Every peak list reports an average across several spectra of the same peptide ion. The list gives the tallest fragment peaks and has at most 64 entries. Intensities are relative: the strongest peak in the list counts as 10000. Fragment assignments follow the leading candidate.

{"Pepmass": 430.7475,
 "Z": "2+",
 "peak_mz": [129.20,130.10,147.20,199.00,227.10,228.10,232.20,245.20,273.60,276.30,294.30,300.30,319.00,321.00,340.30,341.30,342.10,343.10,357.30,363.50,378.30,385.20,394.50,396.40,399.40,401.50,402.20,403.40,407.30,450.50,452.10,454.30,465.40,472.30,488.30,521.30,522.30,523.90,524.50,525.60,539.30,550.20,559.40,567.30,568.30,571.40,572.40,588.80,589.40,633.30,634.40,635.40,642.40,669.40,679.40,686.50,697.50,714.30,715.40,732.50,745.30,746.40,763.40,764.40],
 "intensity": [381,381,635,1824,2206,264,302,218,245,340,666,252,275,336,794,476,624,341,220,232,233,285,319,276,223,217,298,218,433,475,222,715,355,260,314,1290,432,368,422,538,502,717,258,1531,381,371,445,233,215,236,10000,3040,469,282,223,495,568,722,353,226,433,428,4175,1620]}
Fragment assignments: 147.20 -> y1 +K, 294.30 -> y2 +F, 407.30 -> y3 +L, 521.30 -> y4 +N, 634.40 -> y5 +L, 763.40 -> y6 +E, 227.10 -> b2 +PE, 454.30 -> b4 +LN, 567.30 -> b5 +L, 714.30 -> b6 +F, 130.10 -> y1-NH3, 199.00 -> a2, 522.30 -> y4 M+1, 568.30 -> b5 M+1, 635.40 -> y5 M+1, 715.40 -> b6 M+1, 764.40 -> y6 M+1
First choice: PELNLFK (very strong, 99%)
Mods: none | Molecular formula: C41H65N9O11 | Order not fixed by the main ion series: none

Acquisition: Species of origin: Escherichia coli. Fragmentation was carried out by CID. Fragments were measured at unit resolution, so match them within 0.5 m/z.